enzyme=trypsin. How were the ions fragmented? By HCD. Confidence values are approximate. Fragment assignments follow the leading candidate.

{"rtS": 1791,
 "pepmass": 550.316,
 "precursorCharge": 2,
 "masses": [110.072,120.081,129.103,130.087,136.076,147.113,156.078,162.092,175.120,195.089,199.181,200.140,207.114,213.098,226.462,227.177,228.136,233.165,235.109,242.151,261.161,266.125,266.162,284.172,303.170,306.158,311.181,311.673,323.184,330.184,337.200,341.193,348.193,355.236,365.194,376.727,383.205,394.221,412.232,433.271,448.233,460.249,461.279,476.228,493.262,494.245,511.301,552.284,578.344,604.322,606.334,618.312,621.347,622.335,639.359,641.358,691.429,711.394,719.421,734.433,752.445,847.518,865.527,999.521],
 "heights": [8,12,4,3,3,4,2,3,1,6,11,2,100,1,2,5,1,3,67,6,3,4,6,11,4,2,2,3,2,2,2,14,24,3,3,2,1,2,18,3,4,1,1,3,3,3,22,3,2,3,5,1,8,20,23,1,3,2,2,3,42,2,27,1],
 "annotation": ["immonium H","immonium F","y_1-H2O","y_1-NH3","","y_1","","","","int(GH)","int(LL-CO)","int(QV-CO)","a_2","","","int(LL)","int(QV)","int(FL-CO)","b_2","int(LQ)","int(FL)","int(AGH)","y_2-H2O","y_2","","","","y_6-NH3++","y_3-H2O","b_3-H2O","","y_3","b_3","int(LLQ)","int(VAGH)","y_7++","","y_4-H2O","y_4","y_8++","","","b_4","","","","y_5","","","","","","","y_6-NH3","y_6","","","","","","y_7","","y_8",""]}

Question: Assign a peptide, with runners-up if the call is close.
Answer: SFLLQVAGHK
Posterior probability: 99%
Alternative assignments: none found

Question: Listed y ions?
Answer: y1, y2, y3, y4, y5, y6, y7 and y8.

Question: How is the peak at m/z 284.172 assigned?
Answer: What appears at m/z 284.172 is y_2, namely the last 2 residues (HK), charge 1+.

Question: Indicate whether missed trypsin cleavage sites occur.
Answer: Count: 0.